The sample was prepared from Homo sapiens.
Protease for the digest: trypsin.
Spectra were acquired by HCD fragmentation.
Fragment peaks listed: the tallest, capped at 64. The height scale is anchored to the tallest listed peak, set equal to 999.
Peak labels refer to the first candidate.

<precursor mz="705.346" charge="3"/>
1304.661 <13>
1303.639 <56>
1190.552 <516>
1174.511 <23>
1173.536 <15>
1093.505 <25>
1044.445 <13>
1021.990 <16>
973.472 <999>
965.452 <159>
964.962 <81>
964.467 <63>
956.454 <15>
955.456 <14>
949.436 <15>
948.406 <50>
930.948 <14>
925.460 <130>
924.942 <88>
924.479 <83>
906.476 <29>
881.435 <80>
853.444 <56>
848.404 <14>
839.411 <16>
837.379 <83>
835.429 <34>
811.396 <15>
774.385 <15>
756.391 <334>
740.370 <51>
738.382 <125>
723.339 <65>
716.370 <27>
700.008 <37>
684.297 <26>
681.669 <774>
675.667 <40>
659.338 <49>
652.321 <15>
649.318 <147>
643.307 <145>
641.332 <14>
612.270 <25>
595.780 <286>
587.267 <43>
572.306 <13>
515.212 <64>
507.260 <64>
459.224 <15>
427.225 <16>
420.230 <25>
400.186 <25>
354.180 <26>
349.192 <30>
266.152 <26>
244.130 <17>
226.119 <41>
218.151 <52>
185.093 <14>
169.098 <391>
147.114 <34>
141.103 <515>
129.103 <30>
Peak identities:
- 147.114: y1
- 218.151: y2
- 349.192: y3
- 420.230: y4
- 507.260: y5
- 723.339: y7
- 837.379: y8
- 1093.505: y10
- 1190.552: y11
- 595.780: y11(2+)
- 1303.639: y12
- 652.321: y12(2+)
- 716.370: y13(2+)
- 881.435: y16(2+)
- 924.942: y17(2+)
- 973.472: y18(2+)
- 649.318: y18(3+)
- 1021.990: y19(2+)
- 681.669: y19(3+)
- 169.098: b2
- 266.152: b3
- 811.396: b8
- 924.479: b9
- 129.103: y1-18
- 948.406: y9-17
- 1173.536: y11-17
- 587.267: y11-17(2+)
- 964.467: y18-18(2+)
- 964.962: y18-17(2+)
- 906.476: b9-18
- 141.103: a2
- 185.093: int(PS)
- 226.119: int(PQ)
- 244.130: int(DK)
- 354.180: int(PQQ)
- 400.186: int(PSSQ)
- 459.224: int(SQDK)
- 515.212: int(PSSQD)
- 643.307: int(PSSQDK)
- 684.297: int(PQQNSE)
Peptide call: APPSSQDKIPQQNSESAMAK
Confidence: very high
Other candidates: none close
PTMs: none
Theoretical neutral mass: 2113.0110 Da
Cleavages seen: 15 of 19
Source protein: Polyadenylate-binding protein-interacting protein 1 (PAIP1, Q9H074)